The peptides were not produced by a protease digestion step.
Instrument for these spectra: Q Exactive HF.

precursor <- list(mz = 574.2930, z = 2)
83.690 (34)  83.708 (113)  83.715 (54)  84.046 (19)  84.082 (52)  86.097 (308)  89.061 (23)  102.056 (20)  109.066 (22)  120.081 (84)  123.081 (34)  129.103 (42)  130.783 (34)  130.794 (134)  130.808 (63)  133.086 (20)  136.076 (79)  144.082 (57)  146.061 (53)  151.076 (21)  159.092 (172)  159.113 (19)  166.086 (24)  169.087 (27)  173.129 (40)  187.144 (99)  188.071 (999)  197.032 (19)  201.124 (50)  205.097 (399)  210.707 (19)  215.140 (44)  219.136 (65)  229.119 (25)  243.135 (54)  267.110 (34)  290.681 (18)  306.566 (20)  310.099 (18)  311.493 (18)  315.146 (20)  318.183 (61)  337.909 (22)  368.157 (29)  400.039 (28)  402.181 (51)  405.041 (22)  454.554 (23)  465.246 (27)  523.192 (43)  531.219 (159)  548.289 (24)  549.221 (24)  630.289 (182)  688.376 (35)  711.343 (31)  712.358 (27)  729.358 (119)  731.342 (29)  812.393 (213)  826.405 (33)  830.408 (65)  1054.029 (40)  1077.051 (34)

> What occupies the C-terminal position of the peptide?
Tryptophan, W.

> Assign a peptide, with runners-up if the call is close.
YTHEVVTLW
Certainty: 99%
Alternatives: none

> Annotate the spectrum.
E-H2O immonium: 84.05
L/I immonium: 86.10
E immonium: 102.06
Y immonium: 136.08
W immonium: 159.09
y1+: 205.10
y2+: 318.18
int. THE: 368.16
b3+: 402.18
int. HEVV: 465.25
b4+: 531.22
b5+: 630.29
b6-H2O+: 711.34
b6+: 729.36
b7-H2O+: 812.39
b7+: 830.41

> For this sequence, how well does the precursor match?
The calculated m/z is 574.2928, so the error is +0.4 ppm.

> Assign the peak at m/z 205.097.
The peak at m/z 205.097 comes from y1+, that is, the last residue (W), charge 1+.

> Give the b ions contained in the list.
b3, b4, b5, b6 and b7.